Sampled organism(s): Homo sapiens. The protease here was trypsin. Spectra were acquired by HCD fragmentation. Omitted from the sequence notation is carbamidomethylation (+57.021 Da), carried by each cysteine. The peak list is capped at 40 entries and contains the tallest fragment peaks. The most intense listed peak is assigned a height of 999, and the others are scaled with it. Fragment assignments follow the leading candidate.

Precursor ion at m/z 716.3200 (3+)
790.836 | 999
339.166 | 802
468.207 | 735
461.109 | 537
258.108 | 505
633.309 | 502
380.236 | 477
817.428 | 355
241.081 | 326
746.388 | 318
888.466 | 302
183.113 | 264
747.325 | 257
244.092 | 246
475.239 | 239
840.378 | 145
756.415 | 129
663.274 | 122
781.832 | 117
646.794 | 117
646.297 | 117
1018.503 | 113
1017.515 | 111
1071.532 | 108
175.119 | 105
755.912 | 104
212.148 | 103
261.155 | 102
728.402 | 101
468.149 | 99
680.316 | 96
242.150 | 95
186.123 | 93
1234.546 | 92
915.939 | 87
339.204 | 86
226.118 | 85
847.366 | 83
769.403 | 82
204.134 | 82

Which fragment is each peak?
ion	m/z
y_1	175.12
a_2	183.11
internal ALG	242.15
internal QE	258.11
b_3	339.17
b_4	468.21
y_3	475.24
y_5	633.31
y_12++	646.30
y_12++ iso1	646.79
y_6	746.39
y_14++	747.33
y_15-H2O++	781.83
y_15++	790.84
y_7	817.43
y_16++	840.38
y_8	888.47
y_9	1017.52
y_11	1234.55

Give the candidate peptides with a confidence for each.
{"[-17.0265]-QVQEVSSDGGCEAALGTHYR": 0.99}